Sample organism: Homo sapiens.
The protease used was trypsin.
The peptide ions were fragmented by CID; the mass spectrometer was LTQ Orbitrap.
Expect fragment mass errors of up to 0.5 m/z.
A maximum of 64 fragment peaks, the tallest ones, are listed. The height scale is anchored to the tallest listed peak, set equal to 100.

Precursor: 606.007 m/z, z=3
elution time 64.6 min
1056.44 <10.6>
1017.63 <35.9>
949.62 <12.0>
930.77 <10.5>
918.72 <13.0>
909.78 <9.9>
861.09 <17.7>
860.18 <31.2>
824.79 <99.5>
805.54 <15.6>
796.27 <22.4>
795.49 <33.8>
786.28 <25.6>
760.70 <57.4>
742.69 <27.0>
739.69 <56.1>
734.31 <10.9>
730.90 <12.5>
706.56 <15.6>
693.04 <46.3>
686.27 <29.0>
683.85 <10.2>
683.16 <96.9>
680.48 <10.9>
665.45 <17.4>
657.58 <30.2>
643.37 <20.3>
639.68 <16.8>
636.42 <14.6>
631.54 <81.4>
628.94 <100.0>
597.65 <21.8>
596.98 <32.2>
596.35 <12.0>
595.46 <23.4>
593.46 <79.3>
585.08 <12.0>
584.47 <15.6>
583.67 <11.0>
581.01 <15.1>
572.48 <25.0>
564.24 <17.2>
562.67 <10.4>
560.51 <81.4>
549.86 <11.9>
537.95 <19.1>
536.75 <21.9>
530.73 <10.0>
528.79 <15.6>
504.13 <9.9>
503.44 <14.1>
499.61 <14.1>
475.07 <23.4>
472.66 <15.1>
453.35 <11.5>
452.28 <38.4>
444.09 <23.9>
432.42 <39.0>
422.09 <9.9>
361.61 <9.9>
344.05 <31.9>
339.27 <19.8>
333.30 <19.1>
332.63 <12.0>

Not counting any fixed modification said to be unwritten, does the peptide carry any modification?
No reportable modification.

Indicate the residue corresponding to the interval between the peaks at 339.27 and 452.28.
Difference 113.01, in line with leucine or isoleucine (L/I) (residue mass 113.08).

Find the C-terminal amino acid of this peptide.
It is arginine (R).

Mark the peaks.
333.30 (y3); 339.27 (b4); 344.05 (b7^2); 432.42 (y4); 444.09 (b9^2); 452.28 (b5); 453.35 (b5+i); 472.66 (b10^2); 503.44 (y5); 560.51 (y6); 593.46 (b12^2); 628.94 (b13^2); 631.54 (y7); 657.58 (b14^2); 683.16 (y14^2); 693.04 (b15^2); 739.69 (y15^2); 742.69 (b16^2); 760.70 (y8); 786.28 (b17^2); 824.79 (y17^2); 860.18 (y18^2); 930.77 (y10); 1017.63 (y11)

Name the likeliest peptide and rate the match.
PAGLLPHLSGLEAGAVSAR
Probability correct: 99%
Close rivals: none

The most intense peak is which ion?
That peak, m/z 628.94, is b13^2: the first 13 residues (PAGLLPHLSGLEA), charge 2+.

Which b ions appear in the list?
b4, b5, b7, b9, b10, b12, b13, b14, b15, b16 and b17.

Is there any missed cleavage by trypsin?
No site was missed.